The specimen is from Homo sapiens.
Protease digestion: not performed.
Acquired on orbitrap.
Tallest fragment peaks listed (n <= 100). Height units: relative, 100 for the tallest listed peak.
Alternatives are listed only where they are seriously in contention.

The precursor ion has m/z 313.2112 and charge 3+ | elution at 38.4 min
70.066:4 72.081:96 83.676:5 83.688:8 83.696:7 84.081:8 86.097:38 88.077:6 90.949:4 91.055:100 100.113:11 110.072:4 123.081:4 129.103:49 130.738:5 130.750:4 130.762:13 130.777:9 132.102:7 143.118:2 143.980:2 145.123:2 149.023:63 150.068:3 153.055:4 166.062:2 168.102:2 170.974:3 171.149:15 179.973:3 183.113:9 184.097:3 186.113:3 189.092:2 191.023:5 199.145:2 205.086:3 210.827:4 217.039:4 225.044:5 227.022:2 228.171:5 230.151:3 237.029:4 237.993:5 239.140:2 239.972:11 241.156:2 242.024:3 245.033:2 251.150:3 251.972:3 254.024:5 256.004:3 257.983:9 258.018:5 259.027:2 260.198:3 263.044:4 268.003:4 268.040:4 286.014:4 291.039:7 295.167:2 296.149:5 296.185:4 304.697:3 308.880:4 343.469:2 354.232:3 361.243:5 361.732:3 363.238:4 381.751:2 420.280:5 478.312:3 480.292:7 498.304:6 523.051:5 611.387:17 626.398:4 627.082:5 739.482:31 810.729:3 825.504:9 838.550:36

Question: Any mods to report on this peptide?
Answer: No modifications to list.

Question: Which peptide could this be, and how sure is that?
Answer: VVKLHTKL
Confidence in the match: almost certain, 99%

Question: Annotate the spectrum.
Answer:
  72.081 imm V
  84.081 imm K-17
  86.097 imm L/I
  110.072 imm H
  132.102 y_1
  171.149 a_2
  199.145 b_2
  260.198 y_2
  361.243 y_3
  361.732 y_6-17^2
  478.312 internal VKLH
  480.292 y_4-18
  498.304 y_4
  611.387 y_5
  739.482 y_6
  838.550 y_7

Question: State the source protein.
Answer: Zinc finger RNA-binding protein (ZFR, Q96KR1), residues 409 to 416.

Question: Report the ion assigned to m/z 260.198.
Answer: The peak at m/z 260.198 comes from y_2, that is, the last 2 residues (KL), charge 1+.

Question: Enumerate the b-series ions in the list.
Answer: b2.